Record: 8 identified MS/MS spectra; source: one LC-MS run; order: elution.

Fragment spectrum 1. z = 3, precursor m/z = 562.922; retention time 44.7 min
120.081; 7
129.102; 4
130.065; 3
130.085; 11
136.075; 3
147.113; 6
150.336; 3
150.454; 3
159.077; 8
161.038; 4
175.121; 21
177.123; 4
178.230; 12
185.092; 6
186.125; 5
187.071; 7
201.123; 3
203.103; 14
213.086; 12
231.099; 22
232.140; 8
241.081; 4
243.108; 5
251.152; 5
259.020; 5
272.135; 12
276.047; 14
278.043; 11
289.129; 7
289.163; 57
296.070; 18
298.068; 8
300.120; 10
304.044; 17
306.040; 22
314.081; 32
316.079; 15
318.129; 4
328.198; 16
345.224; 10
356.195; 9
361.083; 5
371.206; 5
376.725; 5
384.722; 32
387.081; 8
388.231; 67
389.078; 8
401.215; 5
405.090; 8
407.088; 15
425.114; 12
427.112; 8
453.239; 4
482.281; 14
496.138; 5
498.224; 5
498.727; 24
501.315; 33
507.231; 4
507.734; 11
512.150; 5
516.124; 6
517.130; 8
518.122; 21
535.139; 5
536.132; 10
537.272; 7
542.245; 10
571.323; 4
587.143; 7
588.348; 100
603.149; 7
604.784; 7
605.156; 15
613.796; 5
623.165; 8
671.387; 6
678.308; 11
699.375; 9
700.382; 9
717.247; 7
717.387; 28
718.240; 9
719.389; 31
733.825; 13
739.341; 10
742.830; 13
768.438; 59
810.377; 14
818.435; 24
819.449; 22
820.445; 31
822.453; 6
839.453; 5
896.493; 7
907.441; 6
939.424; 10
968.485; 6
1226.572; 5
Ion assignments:
| m/z | ion |
|---|---|
| 175.121 | y(1) |
| 232.140 | y(2) |
| 345.224 | y(3) |
| 482.281 | y(4) |
| 839.453 | y(7) |
| 968.485 | y(8) |
| 1226.572 | y(10) |
| 613.796 | y(10)++ |
| 678.308 | y(11)++ |
| 742.830 | y(12)++ |
| 203.103 | b(2) |
| 328.198 | y(3)-NH3 |
| 604.784 | y(10)-H2O++ |
| 733.825 | y(12)-H2O++ |
| 185.092 | b(2)-H2O |
ID: TTEEEEEDELHIGR
Confidence in the match: 0.90

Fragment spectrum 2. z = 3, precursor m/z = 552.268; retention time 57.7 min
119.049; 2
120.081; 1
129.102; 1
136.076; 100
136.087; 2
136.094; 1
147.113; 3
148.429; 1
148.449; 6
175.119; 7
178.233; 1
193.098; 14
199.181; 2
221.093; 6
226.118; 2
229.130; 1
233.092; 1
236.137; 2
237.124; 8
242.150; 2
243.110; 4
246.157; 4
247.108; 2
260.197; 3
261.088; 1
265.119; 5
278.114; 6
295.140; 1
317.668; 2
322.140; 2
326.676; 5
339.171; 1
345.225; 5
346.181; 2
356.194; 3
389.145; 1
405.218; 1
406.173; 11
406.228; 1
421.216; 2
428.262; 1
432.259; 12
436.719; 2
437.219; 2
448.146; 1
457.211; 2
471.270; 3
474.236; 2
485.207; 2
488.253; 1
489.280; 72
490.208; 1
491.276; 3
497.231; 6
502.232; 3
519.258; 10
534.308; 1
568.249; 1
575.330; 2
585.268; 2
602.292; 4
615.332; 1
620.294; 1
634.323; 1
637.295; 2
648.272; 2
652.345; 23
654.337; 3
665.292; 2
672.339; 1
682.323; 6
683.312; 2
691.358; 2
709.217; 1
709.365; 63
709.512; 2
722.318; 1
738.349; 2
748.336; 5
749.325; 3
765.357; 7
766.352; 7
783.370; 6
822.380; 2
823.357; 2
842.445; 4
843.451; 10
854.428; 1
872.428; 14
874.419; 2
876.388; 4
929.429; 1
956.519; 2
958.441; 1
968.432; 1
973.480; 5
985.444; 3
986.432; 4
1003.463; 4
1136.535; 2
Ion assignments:
| m/z | ion |
|---|---|
| 175.119 | y(1) |
| 246.157 | y(2) |
| 345.225 | y(3) |
| 432.259 | y(4) |
| 489.280 | y(5) |
| 652.345 | y(6) |
| 326.676 | y(6)++ |
| 709.365 | y(7) |
| 872.428 | y(8) |
| 436.719 | y(8)++ |
| 973.480 | y(9) |
| 1136.535 | y(10) |
| 278.114 | b(2) |
| 406.173 | b(3) |
| 519.258 | b(4) |
| 682.323 | b(5) |
| 783.370 | b(6) |
| 1003.463 | b(8) |
| 229.130 | y(2)-NH3 |
| 471.270 | y(5)-H2O |
| 236.137 | y(5)-H2O++ |
| 317.668 | y(6)-H2O++ |
| 691.358 | y(7)-H2O |
| 346.181 | y(7)-H2O++ |
| 854.428 | y(8)-H2O |
| 261.088 | b(2)-NH3 |
| 389.145 | b(3)-NH3 |
| 502.232 | b(4)-NH3 |
| 665.292 | b(5)-NH3 |
| 765.357 | b(6)-H2O |
| 766.352 | b(6)-NH3 |
| 985.444 | b(8)-H2O |
| 986.432 | b(8)-NH3 |
| 193.098 | internal-YG-CO |
| 221.093 | internal-YG |
| 237.124 | internal-YT-CO |
| 242.150 | internal-QL |
| 243.110 | internal-NQ |
| 247.108 | internal-YT-H2O |
| 265.119 | internal-YT |
| 322.140 | internal-TYG |
| 356.194 | internal-NQL |
| 405.218 | internal-QLY |
| 485.207 | internal-YTYG |
| 136.076 | imm. Y |
| 437.219 | y(8)++ 13C |
ID: YNQLYTYGYGSVAR
Confidence in the match: 0.99

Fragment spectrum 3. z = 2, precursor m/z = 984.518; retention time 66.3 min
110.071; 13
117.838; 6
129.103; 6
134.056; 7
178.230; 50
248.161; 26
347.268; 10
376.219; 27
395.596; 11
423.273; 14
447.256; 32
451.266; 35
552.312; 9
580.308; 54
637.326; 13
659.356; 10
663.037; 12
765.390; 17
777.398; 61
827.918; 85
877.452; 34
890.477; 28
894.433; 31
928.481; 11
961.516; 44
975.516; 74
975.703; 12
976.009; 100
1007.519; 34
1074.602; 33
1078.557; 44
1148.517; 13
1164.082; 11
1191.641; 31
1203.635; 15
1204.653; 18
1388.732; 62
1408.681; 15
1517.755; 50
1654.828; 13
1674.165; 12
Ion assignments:
| m/z | ion |
|---|---|
| 248.161 | y(2) |
| 376.219 | y(3) |
| 447.256 | y(4) |
| 777.398 | y(7) |
| 890.477 | y(8) |
| 961.516 | y(9) |
| 1074.602 | y(10) |
| 1203.635 | y(11) |
| 1388.732 | y(13) |
| 1517.755 | y(14) |
| 1654.828 | y(15) |
| 827.918 | y(15)++ |
| 877.452 | y(16)++ |
| 451.266 | b(4) |
| 580.308 | b(5) |
| 637.326 | b(6) |
| 765.390 | b(7) |
| 894.433 | b(8) |
| 1007.519 | b(9) |
| 1078.557 | b(10) |
| 1191.641 | b(11) |
| 1408.681 | b(13) |
| 129.103 | y(1)-H2O |
| 423.273 | a(4) |
| 552.312 | a(5) |
| 975.516 | parent-H2O++ |
| 976.009 | parent-NH3++ |
| 110.071 | imm. H |
ID: LTVHEGQELALGC(+57.02)LAQTK
Confidence in the match: 0.99

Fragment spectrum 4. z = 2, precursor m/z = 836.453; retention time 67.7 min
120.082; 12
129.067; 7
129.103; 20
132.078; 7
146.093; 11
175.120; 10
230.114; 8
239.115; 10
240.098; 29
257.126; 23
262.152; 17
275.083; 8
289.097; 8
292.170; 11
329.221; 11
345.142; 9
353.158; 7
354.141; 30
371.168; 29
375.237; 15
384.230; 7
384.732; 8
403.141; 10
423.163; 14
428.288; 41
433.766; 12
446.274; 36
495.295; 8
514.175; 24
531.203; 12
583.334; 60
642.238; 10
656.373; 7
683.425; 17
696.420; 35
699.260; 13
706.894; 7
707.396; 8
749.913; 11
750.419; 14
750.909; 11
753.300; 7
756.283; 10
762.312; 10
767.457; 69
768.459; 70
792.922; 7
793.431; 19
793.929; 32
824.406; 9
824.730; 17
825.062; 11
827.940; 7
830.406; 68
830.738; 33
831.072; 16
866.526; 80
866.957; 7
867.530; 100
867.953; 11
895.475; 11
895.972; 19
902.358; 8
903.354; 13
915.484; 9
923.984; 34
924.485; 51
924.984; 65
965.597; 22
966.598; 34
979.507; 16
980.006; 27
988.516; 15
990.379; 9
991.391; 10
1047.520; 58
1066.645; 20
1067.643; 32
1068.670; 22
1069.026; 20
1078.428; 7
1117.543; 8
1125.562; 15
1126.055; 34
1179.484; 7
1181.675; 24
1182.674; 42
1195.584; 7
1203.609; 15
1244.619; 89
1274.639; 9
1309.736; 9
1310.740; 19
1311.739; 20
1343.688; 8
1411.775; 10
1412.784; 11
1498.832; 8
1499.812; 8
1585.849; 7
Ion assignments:
| m/z | ion |
|---|---|
| 175.120 | y(1) |
| 683.425 | y(6) |
| 1244.619 | y(11) |
| 1343.688 | y(12) |
| 329.221 | b(3) |
| 428.288 | b(4) |
| 827.940 | parent-NH3++ |
ID: TVKVPMMSDPQAVLR
Confidence in the match: 0.90
Likely interfering peptide: QQNC(+57.02)QGGFSSTQDTVVALHALSR, charge 3, m/z 835.41; its peaks: b(2) 257.126, y(2) 262.152, b(3) 371.168, y(3) 375.237, y(4) 446.274, b(4) 531.203, y(5) 583.334, y(6) 696.420, y(7) 767.457, y(8) 866.526, y(9) 965.597, y(10) 1066.645, y(11) 1181.675, y(12) 1309.736

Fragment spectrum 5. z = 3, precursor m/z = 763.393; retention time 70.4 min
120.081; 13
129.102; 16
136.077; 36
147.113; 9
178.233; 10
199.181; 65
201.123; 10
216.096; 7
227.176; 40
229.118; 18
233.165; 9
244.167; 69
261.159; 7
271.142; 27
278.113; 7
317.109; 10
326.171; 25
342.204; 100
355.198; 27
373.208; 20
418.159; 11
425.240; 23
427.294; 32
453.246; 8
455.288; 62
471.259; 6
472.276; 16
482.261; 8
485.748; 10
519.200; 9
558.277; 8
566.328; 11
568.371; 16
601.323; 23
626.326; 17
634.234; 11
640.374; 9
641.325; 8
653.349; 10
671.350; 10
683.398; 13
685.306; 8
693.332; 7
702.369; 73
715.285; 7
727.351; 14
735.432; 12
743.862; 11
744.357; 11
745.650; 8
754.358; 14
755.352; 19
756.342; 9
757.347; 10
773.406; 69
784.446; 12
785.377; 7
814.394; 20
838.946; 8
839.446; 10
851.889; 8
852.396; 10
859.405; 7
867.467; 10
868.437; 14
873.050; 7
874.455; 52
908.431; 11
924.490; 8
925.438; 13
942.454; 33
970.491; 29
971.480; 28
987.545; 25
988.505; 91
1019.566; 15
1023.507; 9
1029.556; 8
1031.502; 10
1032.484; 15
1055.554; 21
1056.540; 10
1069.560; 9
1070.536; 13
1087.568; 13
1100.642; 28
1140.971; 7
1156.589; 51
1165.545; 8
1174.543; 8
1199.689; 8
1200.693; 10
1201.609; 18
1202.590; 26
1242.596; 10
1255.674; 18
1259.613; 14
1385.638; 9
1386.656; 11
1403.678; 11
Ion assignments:
| m/z | ion |
|---|---|
| 147.113 | y(1) |
| 244.167 | y(2) |
| 373.208 | y(3) |
| 472.276 | y(4) |
| 601.323 | y(5) |
| 702.369 | y(6) |
| 773.406 | y(7) |
| 874.455 | y(8) |
| 988.505 | y(9) |
| 1087.568 | y(10) |
| 1202.590 | y(11) |
| 1259.613 | y(12) |
| 1403.678 | y(14) |
| 1031.502 | y(20)++ |
| 227.176 | b(2) |
| 342.204 | b(3) |
| 455.288 | b(4) |
| 568.371 | b(5) |
| 683.398 | b(6) |
| 784.446 | b(7) |
| 1029.556 | b(10) |
| 1201.609 | b(12) |
| 129.102 | y(1)-H2O |
| 355.198 | y(3)-H2O |
| 970.491 | y(9)-H2O |
| 971.480 | y(9)-NH3 |
| 485.748 | y(9)-H2O++ |
| 1069.560 | y(10)-H2O |
| 1070.536 | y(10)-NH3 |
| 1242.596 | y(12)-NH3 |
| 1385.638 | y(14)-H2O |
| 1386.656 | y(14)-NH3 |
| 693.332 | y(14)-H2O++ |
| 743.862 | y(15)-H2O++ |
| 744.357 | y(15)-NH3++ |
| 851.889 | y(17)-H2O++ |
| 852.396 | y(17)-NH3++ |
| 908.431 | y(18)-H2O++ |
| 924.490 | b(9)-H2O |
| 199.181 | a(2) |
| 427.294 | a(4) |
| 201.123 | internal-ID-CO |
| 229.118 | internal-ID |
| 317.109 | internal-GSGD |
| 326.171 | internal-VEP |
ID: IIDIIDTTGSGDVNTATEVEPK
Confidence in the match: 0.99

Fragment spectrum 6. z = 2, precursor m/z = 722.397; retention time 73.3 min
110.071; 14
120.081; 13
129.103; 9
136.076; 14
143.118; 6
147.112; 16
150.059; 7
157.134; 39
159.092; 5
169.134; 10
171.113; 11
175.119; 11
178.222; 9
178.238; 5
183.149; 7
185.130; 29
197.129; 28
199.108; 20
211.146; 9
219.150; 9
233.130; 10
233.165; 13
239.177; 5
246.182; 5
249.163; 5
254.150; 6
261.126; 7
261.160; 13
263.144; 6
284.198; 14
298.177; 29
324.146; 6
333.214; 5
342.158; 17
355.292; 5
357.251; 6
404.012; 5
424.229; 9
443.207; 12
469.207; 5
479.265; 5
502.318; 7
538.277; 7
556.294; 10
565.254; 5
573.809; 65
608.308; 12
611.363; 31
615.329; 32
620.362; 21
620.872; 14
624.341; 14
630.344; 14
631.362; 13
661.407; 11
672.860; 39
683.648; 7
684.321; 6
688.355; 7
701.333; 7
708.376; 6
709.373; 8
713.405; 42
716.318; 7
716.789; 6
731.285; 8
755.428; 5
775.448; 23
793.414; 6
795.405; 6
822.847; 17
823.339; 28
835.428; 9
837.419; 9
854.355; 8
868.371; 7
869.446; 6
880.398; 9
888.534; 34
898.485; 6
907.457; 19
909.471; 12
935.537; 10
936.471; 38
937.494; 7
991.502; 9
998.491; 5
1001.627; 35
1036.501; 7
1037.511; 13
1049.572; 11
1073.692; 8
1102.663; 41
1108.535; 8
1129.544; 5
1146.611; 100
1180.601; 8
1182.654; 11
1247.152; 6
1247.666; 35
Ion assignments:
| m/z | ion |
|---|---|
| 147.112 | y(1) |
| 246.182 | y(2) |
| 333.214 | y(3) |
| 835.428 | y(7) |
| 936.471 | y(8) |
| 1146.611 | y(10) |
| 573.809 | y(10)++ |
| 1247.666 | y(11) |
| 672.860 | y(12)++ |
| 197.129 | b(2) |
| 298.177 | b(3) |
| 869.446 | b(8) |
| 998.491 | b(9) |
| 129.103 | y(1)-H2O |
| 615.329 | y(11)-H2O++ |
| 1180.601 | b(11)-H2O |
| 169.134 | a(2) |
ID: VPTPITEMEISVK
Confidence in the match: 0.99

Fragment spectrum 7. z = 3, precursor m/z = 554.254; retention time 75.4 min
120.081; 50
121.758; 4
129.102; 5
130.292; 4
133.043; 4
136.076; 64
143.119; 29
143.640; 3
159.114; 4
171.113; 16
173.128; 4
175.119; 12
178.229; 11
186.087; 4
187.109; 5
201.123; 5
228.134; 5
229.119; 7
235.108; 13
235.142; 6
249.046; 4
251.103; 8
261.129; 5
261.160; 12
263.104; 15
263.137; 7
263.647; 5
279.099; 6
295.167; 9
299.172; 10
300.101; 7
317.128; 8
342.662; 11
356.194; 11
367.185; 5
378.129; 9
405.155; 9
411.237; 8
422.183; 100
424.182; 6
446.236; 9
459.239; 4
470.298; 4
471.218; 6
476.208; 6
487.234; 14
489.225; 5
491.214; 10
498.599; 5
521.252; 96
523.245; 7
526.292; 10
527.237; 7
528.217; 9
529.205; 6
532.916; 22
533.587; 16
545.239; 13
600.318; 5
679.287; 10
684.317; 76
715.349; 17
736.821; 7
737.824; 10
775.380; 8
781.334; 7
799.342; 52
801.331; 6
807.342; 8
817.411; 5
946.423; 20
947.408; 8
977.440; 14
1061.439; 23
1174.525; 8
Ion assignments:
| m/z | ion |
|---|---|
| 175.119 | y(1) |
| 422.183 | y(3) |
| 521.252 | y(4) |
| 261.129 | y(4)++ |
| 684.317 | y(5) |
| 342.662 | y(5)++ |
| 799.342 | y(6) |
| 1061.439 | y(8) |
| 1174.525 | y(9) |
| 171.113 | b(2) |
| 299.172 | b(3) |
| 356.194 | b(4) |
| 487.234 | b(5) |
| 600.318 | b(6) |
| 715.349 | b(7) |
| 977.440 | b(9) |
| 405.155 | y(3)-NH3 |
| 781.334 | y(6)-H2O |
| 736.821 | y(12)-H2O++ |
| 143.119 | a(2) |
| 459.239 | a(5) |
| 186.087 | internal-QG |
| 201.123 | internal-LD-CO |
| 228.134 | internal-VQ |
| 229.119 | internal-LD |
| 235.108 | internal-DF-CO |
| 251.103 | internal-DY-CO |
| 263.104 | internal-DF |
| 279.099 | internal-DY |
| 317.128 | internal-QGM |
| 378.129 | internal-DFD |
| 491.214 | internal-LDFD |
| 120.081 | imm. F |
| 133.043 | imm. C(cam) |
| 136.076 | imm. Y |
ID: AVQGMLDFDYVC(+57.02)SR
Confidence in the match: 0.99

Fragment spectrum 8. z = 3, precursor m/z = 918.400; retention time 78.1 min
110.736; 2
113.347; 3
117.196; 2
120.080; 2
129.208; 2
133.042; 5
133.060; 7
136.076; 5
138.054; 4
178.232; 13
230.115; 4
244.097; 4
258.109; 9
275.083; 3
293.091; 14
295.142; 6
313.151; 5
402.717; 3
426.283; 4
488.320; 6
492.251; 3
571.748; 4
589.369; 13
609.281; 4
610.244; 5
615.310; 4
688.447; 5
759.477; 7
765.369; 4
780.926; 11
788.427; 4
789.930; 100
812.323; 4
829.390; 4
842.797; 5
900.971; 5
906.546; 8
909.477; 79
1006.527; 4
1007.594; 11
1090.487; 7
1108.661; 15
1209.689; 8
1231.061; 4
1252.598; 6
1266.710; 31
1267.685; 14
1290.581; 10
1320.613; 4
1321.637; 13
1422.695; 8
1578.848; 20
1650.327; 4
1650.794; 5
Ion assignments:
| m/z | ion |
|---|---|
| 133.060 | y(1) |
| 293.091 | y(2) |
| 812.323 | y(6) |
| 426.283 | b(4) |
| 829.390 | b(7) |
| 1090.487 | b(9) |
| 1290.581 | b(11) |
| 1231.061 | b(20)++ |
| 275.083 | y(2)-H2O |
| 133.042 | imm. C(cam) |
| 136.076 | imm. Y |
ID: RGIVDQC(+57.02)C(+57.02)TSIC(+57.02)SLYQLENYC(+57.02)N
Confidence in the match: 0.90

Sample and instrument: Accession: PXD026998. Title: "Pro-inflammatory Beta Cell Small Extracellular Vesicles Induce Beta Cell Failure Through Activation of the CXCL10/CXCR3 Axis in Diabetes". Taxonomy: Mus musculus. The study examines how small extracellular vesicles released by pancreatic beta cells exposed to pro-inflammatory cytokines affect beta-cell function and islet inflammation. Proteomics compared small EVs from cytokine-treated and untreated MIN6 mouse beta cells. The sample: strain: MIN6; material: small extracellular vesicles from beta cells. Protein digestion was performed with trypsin. Acquisition details: instrument Orbitrap Fusion Lumos, fragmentation HCD.